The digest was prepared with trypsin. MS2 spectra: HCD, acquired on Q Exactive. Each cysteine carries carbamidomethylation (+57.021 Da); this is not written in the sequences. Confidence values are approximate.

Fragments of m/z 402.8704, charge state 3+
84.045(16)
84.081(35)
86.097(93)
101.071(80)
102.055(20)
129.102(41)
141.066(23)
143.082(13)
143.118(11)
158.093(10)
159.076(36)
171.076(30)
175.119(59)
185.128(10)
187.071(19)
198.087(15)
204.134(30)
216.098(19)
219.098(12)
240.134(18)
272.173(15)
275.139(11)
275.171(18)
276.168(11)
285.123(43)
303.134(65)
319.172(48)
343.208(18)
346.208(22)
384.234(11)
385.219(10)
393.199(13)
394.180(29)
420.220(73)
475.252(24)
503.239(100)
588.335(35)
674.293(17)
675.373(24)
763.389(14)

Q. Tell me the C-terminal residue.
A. Residue: arginine (R).

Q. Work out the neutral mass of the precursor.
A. Evaluating 3 × (m/z − 1.00728) gives 1205.589 Da.

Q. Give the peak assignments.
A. 84.045 = immonium E-H2O; 84.081 = immonium K-NH3; 86.097 = immonium L/I; 102.055 = immonium E; 158.093 = y1-NH3; 159.076 = a2; 175.119 = y1; 187.071 = b2; 319.172 = y3; 420.220 = y4; 674.293 = b6; 763.389 = y7

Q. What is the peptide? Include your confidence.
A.
* GEEKTEITGSR (99%)

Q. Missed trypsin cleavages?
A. Missed after K4; count 1.

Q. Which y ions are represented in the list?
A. y1, y3, y4 and y7.

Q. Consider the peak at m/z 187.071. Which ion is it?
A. The m/z 187.071 peak is b2, meaning the first 2 residues (GE), charge 1+.